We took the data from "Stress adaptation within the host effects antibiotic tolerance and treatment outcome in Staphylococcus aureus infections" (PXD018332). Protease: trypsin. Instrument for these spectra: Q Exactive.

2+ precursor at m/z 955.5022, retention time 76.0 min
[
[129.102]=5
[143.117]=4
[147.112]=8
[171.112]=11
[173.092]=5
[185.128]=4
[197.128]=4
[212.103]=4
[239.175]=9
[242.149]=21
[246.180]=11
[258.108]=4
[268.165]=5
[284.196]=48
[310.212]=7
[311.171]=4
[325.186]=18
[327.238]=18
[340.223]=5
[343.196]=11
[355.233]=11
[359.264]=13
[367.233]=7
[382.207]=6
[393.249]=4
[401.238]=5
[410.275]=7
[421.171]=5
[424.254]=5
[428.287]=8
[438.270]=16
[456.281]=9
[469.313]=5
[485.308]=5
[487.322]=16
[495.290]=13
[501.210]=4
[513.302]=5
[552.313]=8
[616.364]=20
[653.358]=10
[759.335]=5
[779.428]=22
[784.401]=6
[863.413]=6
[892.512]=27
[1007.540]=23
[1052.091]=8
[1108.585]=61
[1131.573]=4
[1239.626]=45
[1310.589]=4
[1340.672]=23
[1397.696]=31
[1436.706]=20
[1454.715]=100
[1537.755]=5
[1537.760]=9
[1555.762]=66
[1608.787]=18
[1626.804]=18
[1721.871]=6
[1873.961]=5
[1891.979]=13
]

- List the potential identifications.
  LGLATGGTMTDLYEQLVK
Reliability: very high

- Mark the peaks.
  129.102: y1-H2O, 143.117: a2, 147.112: y1, 171.112: b2, 173.092: internal-AT, 185.128: internal-LA, 242.149: internal-QL, 246.180: y2, 258.108: internal-EQ, 284.196: b3, 327.238: a4, 343.196: internal-GLAT, 355.233: b4, 359.264: y3, 421.171: internal-YEQ, 428.287: a5, 438.270: b5-H2O, 456.281: b5, 469.313: y4-H2O, 485.308: a6, 487.322: y4, 495.290: b6-H2O, 513.302: b6, 552.313: b7-H2O, 616.364: y5, 653.358: b8-H2O, 779.428: y6, 784.401: b9-H2O, 892.512: y7, 1007.540: y8, 1108.585: y9, 1131.573: b12, 1239.626: y10, 1340.672: y11, 1397.696: y12, 1436.706: y13-H2O, 1454.715: y13, 1537.755: y14-H2O, 1555.762: y14, 1608.787: y15-H2O, 1626.804: y15, 1721.871: y16-H2O

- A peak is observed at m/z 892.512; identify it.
  The peak at m/z 892.512 is y7: the last 7 residues (LYEQLVK), charge 1+.

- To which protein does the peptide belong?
  Glucosamine-6-phosphate deaminase (nagB, P65512), residues 32 to 49.